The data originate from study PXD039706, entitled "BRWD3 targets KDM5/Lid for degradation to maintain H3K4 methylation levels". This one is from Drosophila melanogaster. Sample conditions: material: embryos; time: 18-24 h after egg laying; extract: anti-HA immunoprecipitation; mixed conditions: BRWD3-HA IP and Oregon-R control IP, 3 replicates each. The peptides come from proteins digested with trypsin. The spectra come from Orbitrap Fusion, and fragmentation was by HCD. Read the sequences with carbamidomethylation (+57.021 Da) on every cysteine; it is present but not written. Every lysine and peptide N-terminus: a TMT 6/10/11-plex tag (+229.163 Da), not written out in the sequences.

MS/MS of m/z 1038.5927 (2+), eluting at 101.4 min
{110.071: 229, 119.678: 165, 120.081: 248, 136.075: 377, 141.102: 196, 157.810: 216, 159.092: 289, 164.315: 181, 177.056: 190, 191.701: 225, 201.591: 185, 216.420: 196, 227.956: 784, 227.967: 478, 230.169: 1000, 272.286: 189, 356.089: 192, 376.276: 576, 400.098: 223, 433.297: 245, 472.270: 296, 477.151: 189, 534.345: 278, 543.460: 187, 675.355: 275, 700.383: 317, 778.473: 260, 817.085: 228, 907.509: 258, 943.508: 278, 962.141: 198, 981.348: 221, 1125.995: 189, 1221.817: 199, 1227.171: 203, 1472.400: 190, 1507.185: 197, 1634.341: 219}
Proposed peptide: NQIDTAALIEMLTGK (0.99)
PTMs: only the fixed ones
Elemental formula: C85[13C]8H160N20[15N]2O28S
What each peak is: 230.169: whole tag | 376.276: y_1+ | 700.383: b_4+ | 472.270: b_2+ | 534.345: y_3+ | 943.508: b_7+ | 778.473: y_5+ | 907.509: y_6+ | 433.297: y_2+